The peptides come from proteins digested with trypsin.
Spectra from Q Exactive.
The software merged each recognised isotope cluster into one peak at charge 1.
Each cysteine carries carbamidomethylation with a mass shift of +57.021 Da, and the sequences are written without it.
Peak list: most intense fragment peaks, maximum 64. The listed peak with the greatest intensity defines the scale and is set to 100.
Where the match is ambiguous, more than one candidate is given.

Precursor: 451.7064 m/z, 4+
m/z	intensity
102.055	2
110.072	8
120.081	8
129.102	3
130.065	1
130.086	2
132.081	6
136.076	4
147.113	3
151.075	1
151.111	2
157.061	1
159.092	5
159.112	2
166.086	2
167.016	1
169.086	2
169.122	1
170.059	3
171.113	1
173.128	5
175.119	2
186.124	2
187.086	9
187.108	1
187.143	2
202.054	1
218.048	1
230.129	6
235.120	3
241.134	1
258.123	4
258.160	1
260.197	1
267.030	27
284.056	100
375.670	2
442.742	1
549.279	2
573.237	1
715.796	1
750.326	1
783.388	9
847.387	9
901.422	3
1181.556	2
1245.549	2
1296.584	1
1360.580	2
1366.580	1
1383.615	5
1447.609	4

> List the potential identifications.
AWVSDFNHPHYM(+15.99)AGR
Chance of being right: 98%
Could also be: nothing close

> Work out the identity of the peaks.
* 175.119 = y1
* 750.326 = y6
* 375.670 = y6^2+
* 847.387 = y7
* 1245.549 = y10
* 1360.580 = y11
* 1447.609 = y12
* 258.123 = b2
* 549.279 = y5-CH4SO
* 783.388 = y7-CH4SO
* 1181.556 = y10-CH4SO
* 1296.584 = y11-CH4SO
* 1383.615 = y12-CH4SO
* 715.796 = y12-NH3^2+
* 230.129 = a2
* 110.072 = H immonium
* 120.081 = F immonium
* 136.076 = Y immonium
* 159.092 = W immonium